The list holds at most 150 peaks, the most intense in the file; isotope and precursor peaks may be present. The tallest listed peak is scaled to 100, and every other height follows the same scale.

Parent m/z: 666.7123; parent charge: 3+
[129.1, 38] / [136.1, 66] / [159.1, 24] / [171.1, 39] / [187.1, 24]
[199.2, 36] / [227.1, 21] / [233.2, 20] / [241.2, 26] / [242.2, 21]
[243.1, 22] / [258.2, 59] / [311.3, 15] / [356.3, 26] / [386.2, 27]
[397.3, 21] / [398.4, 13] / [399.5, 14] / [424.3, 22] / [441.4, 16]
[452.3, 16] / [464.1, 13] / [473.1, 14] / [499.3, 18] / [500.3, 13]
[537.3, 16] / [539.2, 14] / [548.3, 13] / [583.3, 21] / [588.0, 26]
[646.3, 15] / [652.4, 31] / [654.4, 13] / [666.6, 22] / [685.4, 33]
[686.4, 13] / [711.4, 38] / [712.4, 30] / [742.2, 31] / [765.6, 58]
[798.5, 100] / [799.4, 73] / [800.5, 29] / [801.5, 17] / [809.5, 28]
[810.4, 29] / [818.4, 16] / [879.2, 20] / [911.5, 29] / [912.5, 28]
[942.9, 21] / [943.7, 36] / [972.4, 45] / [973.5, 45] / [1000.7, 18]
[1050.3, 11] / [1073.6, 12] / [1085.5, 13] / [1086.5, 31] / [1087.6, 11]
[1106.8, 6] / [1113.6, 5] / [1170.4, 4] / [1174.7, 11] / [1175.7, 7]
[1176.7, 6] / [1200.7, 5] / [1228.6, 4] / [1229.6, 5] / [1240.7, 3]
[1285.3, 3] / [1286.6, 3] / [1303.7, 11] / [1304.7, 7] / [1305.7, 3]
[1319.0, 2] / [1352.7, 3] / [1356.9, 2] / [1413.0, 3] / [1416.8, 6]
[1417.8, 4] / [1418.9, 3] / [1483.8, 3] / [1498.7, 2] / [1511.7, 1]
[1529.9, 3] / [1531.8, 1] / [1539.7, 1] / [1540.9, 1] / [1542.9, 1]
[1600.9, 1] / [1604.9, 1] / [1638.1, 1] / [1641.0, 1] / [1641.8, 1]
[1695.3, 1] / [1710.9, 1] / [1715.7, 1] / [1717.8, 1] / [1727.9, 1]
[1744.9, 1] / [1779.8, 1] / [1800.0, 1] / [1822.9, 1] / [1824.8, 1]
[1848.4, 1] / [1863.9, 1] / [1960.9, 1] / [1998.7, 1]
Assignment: LGANILLETFKIHEMIR - 99%
Modified residues: none
Calculated monoisotopic mass: 1997.1132 Da
Share of listed intensity explained: 29%
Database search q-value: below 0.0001
Protein: Fanconi anemia group I protein (FANCI, Q9NVI1)
Location: 421-437
Species: Homo sapiens
Measured neutral mass: 1997.115 Da
Annotated peaks: 171.1 b(2), 356.3 b(4), 441.4 a(5), 452.3 b(5)-NH3, 473.1 y(11)^3, 548.3 y(4), 588.0 y(9)^2, 652.4 y(10)^2, 685.4 y(5), 686.4 y(5) 13C, 765.6 y(12)^2, 798.5 y(6), 879.2 y(14)^2, 942.9 y(16)^2, 1073.6 y(8), 1174.7 y(9), 1175.7 y(9) 13C, 1200.7 b(11), 1286.6 y(10)-NH3, 1303.7 y(10), 1304.7 y(10) 13C, 1416.8 y(11), 1417.8 y(11) 13C, 1529.9 y(12), 1710.9 b(15)

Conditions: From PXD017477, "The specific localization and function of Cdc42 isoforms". Sample organism: Homo sapiens. Sample details: strain: HEK; material: cell lysate; extract: GFP-Trap immunoprecipitation, on-bead trypsin/LysC digest; time: 2 days after transfection. Digest: trypsin. Measured on Orbitrap Fusion (HCD). The fragment scans are low resolution (about ±0.5 m/z).